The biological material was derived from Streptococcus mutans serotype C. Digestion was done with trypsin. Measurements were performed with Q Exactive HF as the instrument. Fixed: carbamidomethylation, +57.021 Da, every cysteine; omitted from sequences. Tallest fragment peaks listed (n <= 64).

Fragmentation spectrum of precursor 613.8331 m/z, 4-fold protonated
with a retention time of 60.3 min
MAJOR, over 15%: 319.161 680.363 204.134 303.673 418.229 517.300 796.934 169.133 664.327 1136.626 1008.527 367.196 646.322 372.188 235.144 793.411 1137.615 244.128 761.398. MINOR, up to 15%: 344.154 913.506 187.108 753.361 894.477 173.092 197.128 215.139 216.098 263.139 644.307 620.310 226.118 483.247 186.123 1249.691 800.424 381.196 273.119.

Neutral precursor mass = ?
It is 2451.303 Da, since (m/z − 1.00728) × 4 gives that value.

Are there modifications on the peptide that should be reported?
The answer is no.

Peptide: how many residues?
It has 23 residues.

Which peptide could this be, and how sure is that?
VDKYGTPVAGSQIKNTLYVVDGK
Conf.: secure

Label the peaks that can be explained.
204.13: y2 +GK, 319.16: y3 +D, 418.23: y4 +V, 517.30: y5 +V, 680.36: y6 +Y, 894.48: y8 +TL, 1008.53: y9 +N, 1136.63: y10 +K, 1249.69: y11 +I, 796.93: y15^2, 664.33: b6, 761.40: b7 +P, 381.20: b7^2, 186.12: y2-H2O, 646.32: b6-H2O, 372.19: b7-H2O^2, 187.11: a2, 169.13: internal PV-CO, 197.13: internal PV, 215.14: internal TL, 216.10: internal SQ, 235.14: internal YV-CO, 244.13: internal DK, 263.14: internal YV, 273.12: internal GSQ, 344.15: internal AGSQ

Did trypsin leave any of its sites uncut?
2, after K3 and K14.

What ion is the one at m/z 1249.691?
The signal at m/z 1249.691 corresponds to y11, namely the last 11 residues (IKNTLYVVDGK), charge 1+.

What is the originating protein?
Glucosyltransferase-SI (gtfC, P13470), residues 975 to 997.